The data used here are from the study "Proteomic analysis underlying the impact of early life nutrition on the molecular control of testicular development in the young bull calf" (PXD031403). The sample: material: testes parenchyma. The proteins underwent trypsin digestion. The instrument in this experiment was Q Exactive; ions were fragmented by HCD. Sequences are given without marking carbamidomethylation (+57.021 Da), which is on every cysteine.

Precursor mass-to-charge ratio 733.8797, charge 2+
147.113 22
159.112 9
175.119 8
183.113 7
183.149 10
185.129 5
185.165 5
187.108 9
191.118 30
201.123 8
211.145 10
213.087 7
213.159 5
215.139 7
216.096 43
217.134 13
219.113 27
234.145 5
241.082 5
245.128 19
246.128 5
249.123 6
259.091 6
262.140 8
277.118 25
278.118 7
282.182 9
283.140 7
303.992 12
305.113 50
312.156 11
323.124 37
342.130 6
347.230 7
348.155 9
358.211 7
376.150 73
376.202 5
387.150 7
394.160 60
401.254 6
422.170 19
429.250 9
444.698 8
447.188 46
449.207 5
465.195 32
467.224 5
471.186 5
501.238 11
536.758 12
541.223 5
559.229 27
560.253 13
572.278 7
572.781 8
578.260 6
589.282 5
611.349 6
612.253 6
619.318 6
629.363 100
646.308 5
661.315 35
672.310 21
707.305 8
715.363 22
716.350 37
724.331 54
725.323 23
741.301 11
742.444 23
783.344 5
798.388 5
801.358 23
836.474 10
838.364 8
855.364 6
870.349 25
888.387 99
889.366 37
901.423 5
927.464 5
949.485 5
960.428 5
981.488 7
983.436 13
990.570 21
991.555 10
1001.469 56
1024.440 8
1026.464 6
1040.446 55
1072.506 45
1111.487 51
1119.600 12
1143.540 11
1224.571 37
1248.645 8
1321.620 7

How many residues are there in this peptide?
Number of residues: 13.

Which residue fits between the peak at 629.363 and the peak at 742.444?
The interval measures 113.081 and matches leucine or isoleucine (L/I), residue mass 113.084.

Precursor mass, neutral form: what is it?
Mass (neutral) 1465.745 Da, computed as (m/z − 1.00728) × 2.

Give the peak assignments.
629.363 -> y_6+, 191.118 -> a_2+, 219.113 -> b_2+, 725.323 -> b_6+, 742.444 -> y_7+, 147.113 -> y_1+, 990.570 -> y_9+, 1119.600 -> y_10+, 348.155 -> b_3+, 1248.645 -> y_11+, 707.305 -> b_6-H2O+, 347.230 -> y_3+, 611.349 -> y_6-H2O+

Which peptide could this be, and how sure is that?
AFEETFIPGQSLK (very high, 99%)

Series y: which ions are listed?
y1, y3, y6, y7, y9, y10 and y11.

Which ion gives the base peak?
m/z 629.363 is due to y_6+, that is, the last 6 residues (PGQSLK), charge 1+.

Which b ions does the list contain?
b2, b3 and b6.

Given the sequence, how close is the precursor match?
Theory gives m/z 733.8799; the error is then -0.3 ppm.